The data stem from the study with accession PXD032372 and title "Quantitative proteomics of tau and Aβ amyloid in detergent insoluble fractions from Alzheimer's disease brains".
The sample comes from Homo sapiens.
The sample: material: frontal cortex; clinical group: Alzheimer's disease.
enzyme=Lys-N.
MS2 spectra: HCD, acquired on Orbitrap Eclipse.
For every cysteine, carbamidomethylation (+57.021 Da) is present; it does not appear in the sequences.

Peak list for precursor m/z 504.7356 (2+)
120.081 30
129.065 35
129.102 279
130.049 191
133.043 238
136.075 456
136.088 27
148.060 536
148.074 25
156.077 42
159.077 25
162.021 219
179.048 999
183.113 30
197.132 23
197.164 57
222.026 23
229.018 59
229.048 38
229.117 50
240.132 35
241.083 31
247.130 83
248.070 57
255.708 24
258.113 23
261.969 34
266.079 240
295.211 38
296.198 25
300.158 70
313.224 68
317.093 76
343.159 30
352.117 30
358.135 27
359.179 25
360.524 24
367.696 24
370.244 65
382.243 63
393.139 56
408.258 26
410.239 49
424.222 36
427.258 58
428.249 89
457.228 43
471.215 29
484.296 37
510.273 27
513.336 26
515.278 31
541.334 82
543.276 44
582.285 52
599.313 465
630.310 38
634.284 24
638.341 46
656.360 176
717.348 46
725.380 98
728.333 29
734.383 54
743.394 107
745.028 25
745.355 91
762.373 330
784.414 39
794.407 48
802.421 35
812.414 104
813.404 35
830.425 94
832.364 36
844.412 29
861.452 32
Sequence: KALDLDSSC (confidence 99%)
Mods: only the fixed ones | Elemental formula: C40H69N11O17S | Theoretical neutral mass: 1007.4594 Da | Error: -2.7 ppm | Explained intensity: 36% | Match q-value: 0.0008 | Protein's organism: Homo sapiens | Observed mass: 1007.457 Da | Order taken from the database: K1-L3
Fragment annotation:
  133.04 immonium C(cam)
  179.05 y1
  183.11 b2-NH3
  248.07 y2-H2O
  266.08 y2
  295.21 b3-H2O
  296.20 b3-NH3
  313.22 b3
  410.24 b4-H2O
  428.25 b4
  457.23 internal LDLD
  513.34 a5
  541.33 b5
  656.36 b6
  725.38 b7-H2O
  743.39 b7
  812.41 b8-H2O
  813.40 b8-NH3
  830.43 b8